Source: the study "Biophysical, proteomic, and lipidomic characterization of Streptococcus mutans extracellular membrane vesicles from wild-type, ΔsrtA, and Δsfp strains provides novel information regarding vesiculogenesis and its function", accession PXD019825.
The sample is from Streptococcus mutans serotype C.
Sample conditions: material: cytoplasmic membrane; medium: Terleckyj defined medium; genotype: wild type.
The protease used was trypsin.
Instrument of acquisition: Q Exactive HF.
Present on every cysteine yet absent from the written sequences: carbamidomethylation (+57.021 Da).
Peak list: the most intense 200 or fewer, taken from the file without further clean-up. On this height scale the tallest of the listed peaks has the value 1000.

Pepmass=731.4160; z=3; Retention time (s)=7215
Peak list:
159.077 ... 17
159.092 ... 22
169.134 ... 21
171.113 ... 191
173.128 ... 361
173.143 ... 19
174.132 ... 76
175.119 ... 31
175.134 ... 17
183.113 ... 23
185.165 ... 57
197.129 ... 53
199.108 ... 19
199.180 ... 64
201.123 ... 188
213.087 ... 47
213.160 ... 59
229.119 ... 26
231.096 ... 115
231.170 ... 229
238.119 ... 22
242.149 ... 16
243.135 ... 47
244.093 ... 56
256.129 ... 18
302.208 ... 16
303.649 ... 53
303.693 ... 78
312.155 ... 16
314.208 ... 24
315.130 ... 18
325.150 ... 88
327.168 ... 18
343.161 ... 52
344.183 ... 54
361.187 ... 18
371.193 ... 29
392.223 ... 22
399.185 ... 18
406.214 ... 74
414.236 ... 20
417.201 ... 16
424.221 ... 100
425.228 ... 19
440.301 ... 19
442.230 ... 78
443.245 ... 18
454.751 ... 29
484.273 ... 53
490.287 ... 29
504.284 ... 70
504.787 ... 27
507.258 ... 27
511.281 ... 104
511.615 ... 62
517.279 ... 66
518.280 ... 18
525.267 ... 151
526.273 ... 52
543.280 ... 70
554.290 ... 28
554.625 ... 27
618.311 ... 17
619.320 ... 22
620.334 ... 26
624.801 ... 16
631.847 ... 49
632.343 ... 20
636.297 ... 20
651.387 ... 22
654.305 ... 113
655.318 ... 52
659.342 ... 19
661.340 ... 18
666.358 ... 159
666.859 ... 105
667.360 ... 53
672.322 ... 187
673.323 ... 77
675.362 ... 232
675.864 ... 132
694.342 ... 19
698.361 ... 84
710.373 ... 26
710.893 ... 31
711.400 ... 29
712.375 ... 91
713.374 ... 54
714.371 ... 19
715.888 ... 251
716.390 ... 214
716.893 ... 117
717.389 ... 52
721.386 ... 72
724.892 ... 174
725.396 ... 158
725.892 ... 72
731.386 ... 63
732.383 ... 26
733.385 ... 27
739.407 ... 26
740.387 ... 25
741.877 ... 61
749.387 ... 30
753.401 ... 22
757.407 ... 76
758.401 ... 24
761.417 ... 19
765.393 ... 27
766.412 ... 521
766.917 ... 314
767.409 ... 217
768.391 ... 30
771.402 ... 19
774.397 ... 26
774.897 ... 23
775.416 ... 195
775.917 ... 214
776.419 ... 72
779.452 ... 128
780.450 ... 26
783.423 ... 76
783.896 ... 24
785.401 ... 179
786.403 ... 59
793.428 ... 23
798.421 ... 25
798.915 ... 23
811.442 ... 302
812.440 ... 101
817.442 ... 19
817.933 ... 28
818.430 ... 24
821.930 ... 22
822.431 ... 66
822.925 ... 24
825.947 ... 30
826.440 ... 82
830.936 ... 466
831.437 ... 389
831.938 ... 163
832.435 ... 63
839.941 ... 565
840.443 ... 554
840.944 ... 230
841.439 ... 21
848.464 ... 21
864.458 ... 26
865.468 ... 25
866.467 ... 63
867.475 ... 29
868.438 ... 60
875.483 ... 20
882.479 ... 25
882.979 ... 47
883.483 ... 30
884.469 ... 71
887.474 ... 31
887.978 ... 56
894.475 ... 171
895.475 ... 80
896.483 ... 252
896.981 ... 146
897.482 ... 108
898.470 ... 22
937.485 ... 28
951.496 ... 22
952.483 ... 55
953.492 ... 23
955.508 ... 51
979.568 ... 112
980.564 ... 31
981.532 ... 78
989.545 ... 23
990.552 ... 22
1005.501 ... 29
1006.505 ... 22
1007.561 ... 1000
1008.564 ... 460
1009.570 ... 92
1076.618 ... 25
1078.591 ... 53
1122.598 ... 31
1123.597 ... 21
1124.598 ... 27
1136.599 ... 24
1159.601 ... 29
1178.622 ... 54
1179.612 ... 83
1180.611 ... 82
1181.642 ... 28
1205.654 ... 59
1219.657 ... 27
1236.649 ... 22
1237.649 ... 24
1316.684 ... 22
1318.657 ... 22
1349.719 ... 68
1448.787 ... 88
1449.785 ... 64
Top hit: LDGAAQRVPVPTGSVTELVAVL (confidence 99%)
Modifications: none
Elemental formula: C97H166N26O31
Bonds covered: 14 of 21
Protein: Glyceraldehyde-3-phosphate dehydrogenase (gapC, Q8DVV3)
Fragment matches: 159.077 [int(TG)] | 169.134 [int(VP-CO)] | 171.113 [int(VA)] | 197.129 [int(VP)] | 199.108 [int(PT)] | 201.123 [a2] | 213.087 [int(TE-H2O)] | 213.160 [y2-H2O] | 229.119 [b2] | 231.096 [int(TE)] | 231.170 [y2] | 238.119 [int(PTG-H2O)] | 243.135 [int(EL)] | 244.093 [int(DGA)] | 256.129 [int(PTG)] | 302.208 [y3] | 315.130 [int(DGAA)] | 343.161 [int(PTGS)] | 344.183 [int(TEL)] | 417.201 [int(SVTE)] | 442.230 [int(PTGSV)] | 454.751 [b9++] | 504.284 [b10++] | 504.787 [b10++ iso1] | 543.280 [int(PTGSVT)] | 631.847 [b13++] | 632.343 [b13++ iso1] | 666.358 [b14-H2O++] | 666.859 [b14-H2O++ iso1] | 667.360 [b14-H2O++ iso2] | 675.362 [b14++] | 675.864 [b14++ iso1] | 712.375 [b7] | 713.374 [b7 iso1] | 714.371 [b7 iso2] | 715.888 [b15-H2O++] | 716.390 [b15-H2O++ iso1] | 716.893 [b15-H2O++ iso2] | 717.389 [b15-H2O++ iso3] | 724.892 [b15++] | 725.396 [b15++ iso1] | 725.892 [b15++ iso2] | 766.412 [b16-H2O++] | 766.917 [b16-H2O++ iso1] | 775.416 [b16++] | 775.917 [b16++ iso1] | 776.419 [b16++ iso2] | 793.428 [b8-H2O] | 811.442 [b8] | 812.440 [b8 iso1] | 830.936 [b17-H2O++] | 831.437 [b17-H2O++ iso1] | 831.938 [b17-H2O++ iso2] | 832.435 [b17-H2O++ iso3] | 839.941 [b17++] | 840.443 [b17++ iso1] | 840.944 [b17++ iso2] | 841.439 [b17++ iso3] | 887.474 [b18-H2O++] | 887.978 [b18-NH3++] | 896.483 [b18++] | 896.981 [b18++ iso1] | 897.482 [b18++ iso2] | 979.568 [a10] | 980.564 [a10 iso1] | 981.532 [b20++] | 989.545 [b10-H2O] | 990.552 [b10-H2O iso1] | 1007.561 [b10] | 1008.564 [b10 iso1] | 1009.570 [b10 iso2] | 1205.654 [b12] | 1349.719 [b14] | 1448.787 [b15] | 1449.785 [b15 iso1]